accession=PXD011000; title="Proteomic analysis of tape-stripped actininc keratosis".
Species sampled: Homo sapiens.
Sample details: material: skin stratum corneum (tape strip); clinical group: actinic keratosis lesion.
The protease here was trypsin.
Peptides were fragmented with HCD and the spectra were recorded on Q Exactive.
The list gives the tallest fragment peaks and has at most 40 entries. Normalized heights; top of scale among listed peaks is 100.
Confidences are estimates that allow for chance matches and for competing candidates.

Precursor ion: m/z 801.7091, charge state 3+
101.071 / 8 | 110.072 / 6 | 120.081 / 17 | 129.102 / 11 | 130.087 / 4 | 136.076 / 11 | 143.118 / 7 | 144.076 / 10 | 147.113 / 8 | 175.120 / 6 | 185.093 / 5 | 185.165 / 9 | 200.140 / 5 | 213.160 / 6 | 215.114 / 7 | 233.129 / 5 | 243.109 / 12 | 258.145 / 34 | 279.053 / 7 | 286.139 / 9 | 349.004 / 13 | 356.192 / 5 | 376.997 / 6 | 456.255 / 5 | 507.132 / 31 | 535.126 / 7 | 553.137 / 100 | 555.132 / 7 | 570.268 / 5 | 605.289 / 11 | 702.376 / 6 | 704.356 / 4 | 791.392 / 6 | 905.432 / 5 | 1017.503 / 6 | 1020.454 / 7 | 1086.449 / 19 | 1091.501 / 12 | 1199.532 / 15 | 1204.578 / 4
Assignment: [Carbamidomethyl]-DLTDGHFENILADNSVNDQTK, probability 70%
Ions assigned: 101.07 imm. Q | 110.07 imm. H | 120.08 imm. F | 129.10 y1-H2O | 130.09 y1-NH3 | 147.11 y1 | 258.15 a2 | 286.14 b2 | 605.29 y5 | 704.36 y6 | 791.39 y7 | 905.43 y8 | 1020.45 y9 | 1086.45 b9 | 1091.50 y10 | 1199.53 b10 | 1204.58 y11